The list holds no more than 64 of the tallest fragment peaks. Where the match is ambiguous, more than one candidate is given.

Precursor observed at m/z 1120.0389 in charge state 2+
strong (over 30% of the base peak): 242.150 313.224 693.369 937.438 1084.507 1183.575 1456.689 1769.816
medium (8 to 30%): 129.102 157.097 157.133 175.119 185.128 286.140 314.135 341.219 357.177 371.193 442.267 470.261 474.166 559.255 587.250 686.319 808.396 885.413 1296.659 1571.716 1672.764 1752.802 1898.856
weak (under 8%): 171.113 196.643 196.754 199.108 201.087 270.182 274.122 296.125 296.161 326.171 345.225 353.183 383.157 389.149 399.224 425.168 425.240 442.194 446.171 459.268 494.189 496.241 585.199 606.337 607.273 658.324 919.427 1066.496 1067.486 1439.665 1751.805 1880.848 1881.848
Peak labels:
| m/z | ion |
|---|---|
| 175.12 | y1 |
| 345.23 | y3 |
| 459.27 | y4 |
| 606.34 | y5 |
| 693.37 | y6 |
| 808.40 | y7 |
| 937.44 | y8 |
| 1084.51 | y9 |
| 1183.58 | y10 |
| 1296.66 | y11 |
| 1456.69 | y12 |
| 1571.72 | y13 |
| 1672.76 | y14 |
| 1769.82 | y15 |
| 885.41 | y15²⁺ |
| 1898.86 | y16 |
| 185.13 | b2 |
| 242.15 | b3 |
| 341.22 | b4 |
| 470.26 | b5 |
| 919.43 | y8-H2O |
| 1066.50 | y9-H2O |
| 1067.49 | y9-NH3 |
| 1439.67 | y12-NH3 |
| 1751.81 | y15-H2O |
| 1752.80 | y15-NH3 |
| 1880.85 | y16-H2O |
| 1881.85 | y16-NH3 |
| 157.13 | a2 |
| 313.22 | a4 |
| 442.27 | a5 |
| 129.10 | GV-CO internal |
| 157.10 | GV internal |
| 171.11 | LG internal |
| 199.11 | PT internal |
| 270.18 | LGV internal |
| 274.12 | C[+57.0215]I internal |
| 286.14 | GVE internal |
| 296.13 | PTD-H2O internal |
| 314.14 | PTD internal |
| 326.17 | VEP internal |
| 389.15 | DC[+57.0215]I internal |
| 399.22 | LGVE internal |
| 474.17 | PTDC[+57.0215] internal |
| 587.25 | PTDC[+57.0215]I internal |
| 686.32 | PTDC[+57.0215]IV internal |
Putative IDs:
#1 ALGVEPTDC[+57.0215]IVFEDSFNGLR - 0.99
Mods: carbamidomethylation on C9
Chemical formula: C98H151N25O33S
Explained intensity: 89%
Backbone bonds with an ion: 17 of 19
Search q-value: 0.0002
Neutral mass: 2238.063 Da

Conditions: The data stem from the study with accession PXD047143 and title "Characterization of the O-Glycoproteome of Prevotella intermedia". Organism(s): Prevotella intermedia ATCC 25611 = DSM 20706. The sample: strain: ATCC 25611. Peptides were generated by digestion with trypsin. MS2 spectra: HCD, acquired on Orbitrap Fusion Lumos.